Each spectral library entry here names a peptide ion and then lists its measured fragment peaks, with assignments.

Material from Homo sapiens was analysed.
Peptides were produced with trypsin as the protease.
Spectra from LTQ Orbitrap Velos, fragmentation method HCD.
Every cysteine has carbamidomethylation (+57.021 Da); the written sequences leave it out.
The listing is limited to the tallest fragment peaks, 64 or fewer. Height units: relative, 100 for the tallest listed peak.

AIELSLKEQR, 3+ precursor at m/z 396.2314
102.055	6	Imm-E
110.071	6	?
114.092	3	?
117.135	3	?
118.094	3	?
120.081	15	?
129.066	4	?
129.102	49	?
130.086	5	?
136.076	6	?
141.102	4	?
147.112	5	?
157.133	100	a2
158.092	4	y1-NH3
168.058	3	?
173.128	17	internal-LS-CO
175.118	15	y1
185.128	17	b2
197.128	14	?
201.123	5	internal-LS
206.001	3	?
215.138	36	internal-IE-CO
225.122	4	internal-IE-H2O
229.478	18	?
240.133	6	?
243.133	13	internal-IE
271.189	3	?
303.176	23	y2
312.154	9	?
400.264	3	?
432.218	23	y3
453.348	3	?
483.083	3	?
492.777	5	y8-H2O^2
543.287	4	y4-NH3
560.312	24	y4
673.330	3	?
673.396	13	y5
760.429	43	y6
873.514	5	y7
Confidence: confident, 99%

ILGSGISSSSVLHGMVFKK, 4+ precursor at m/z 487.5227
101.071	6	?
102.055	11	?
110.071	22	Imm-H
120.081	20	Imm-F
129.066	12	?
129.102	100	y1-H2O
130.086	22	y1-NH3
136.075	7	?
142.941	6	?
143.117	21	?
145.060	6	?
147.076	28	?
147.112	42	y1
152.607	5	?
157.060	6	?
159.112	14	?
171.112	10	?
175.071	8	?
184.071	17	internal-GSG-H2O
187.107	6	?
199.180	55	a2
202.081	6	internal-GSG
226.082	9	?
227.174	18	b2
228.981	5	?
230.149	5	?
230.417	13	?
230.431	8	?
240.133	6	internal-LGS-H2O
244.092	14	?
256.128	6	internal-SSV-H2O
258.144	7	internal-LGS
269.160	17	?
270.143	5	?
274.138	8	internal-SSV
275.207	19	y2
276.169	17	?
287.170	26	?
288.136	6	internal-GMV
297.155	12	?
315.165	28	internal-LGSG
323.998	6	?
343.157	5	?
382.243	7	?
384.185	8	?
400.253	28	a5
410.238	8	b5-H2O
422.274	11	y3
425.194	5	internal-HGMV
428.247	26	b5
481.753	5	?
497.272	6	?
513.337	9	a6
537.250	6	?
541.332	8	b6
652.380	5	y5
660.865	7	?
703.870	7	y13^2
709.401	26	y6
846.466	32	y7
959.548	23	y8
985.464	7	?
1151.637	5	?
1982.454	7	?
Confidence: confident, 99%

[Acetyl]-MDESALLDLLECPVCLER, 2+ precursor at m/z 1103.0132
101.235	10	?
104.019	10	?
107.473	10	?
120.081	20	?
136.075	25	?
152.697	10	?
165.801	11	?
175.118	25	y1
229.410	11	?
235.868	10	?
237.236	13	?
240.025	10	?
245.076	11	internal-DE
282.300	9	?
289.084	11	b2
314.097	21	?
392.010	13	?
418.127	20	b3
429.804	12	?
446.956	11	?
487.147	59	b4-H2O
505.157	14	b4
515.367	11	?
558.183	100	b5-H2O
576.193	60	b5
577.276	18	y4
689.278	41	b6
773.393	33	y6
802.364	25	b7
870.468	13	?
871.469	15	?
933.420	53	y7
1062.469	68	y8
1175.554	30	y9
1288.634	28	y10
1403.667	32	y11
1516.747	19	y12
2097.984	14	?
Confidence: confident, 99%

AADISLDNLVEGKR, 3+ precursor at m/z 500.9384
102.055	16	Imm-E
105.863	11	?
115.086	95	a2
120.080	54	?
123.136	12	?
129.102	30	?
133.085	26	?
136.075	38	?
136.532	13	?
143.081	55	b2
152.383	14	?
173.128	82	internal-IS-CO
175.118	33	y1
186.086	20	?
201.122	100	internal-IS
229.024	83	?
233.164	17	?
252.347	13	?
258.107	59	b3
272.172	18	?
316.147	14	internal-DIS
327.027	14	?
328.159	15	?
360.235	23	y3
378.561	14	?
489.276	29	y4
588.342	49	y5
725.941	17	?
815.467	29	y7
930.497	29	y8
1043.590	15	y9
1130.612	26	y10
1132.207	15	?
1145.325	13	?
Confidence: confident, 99%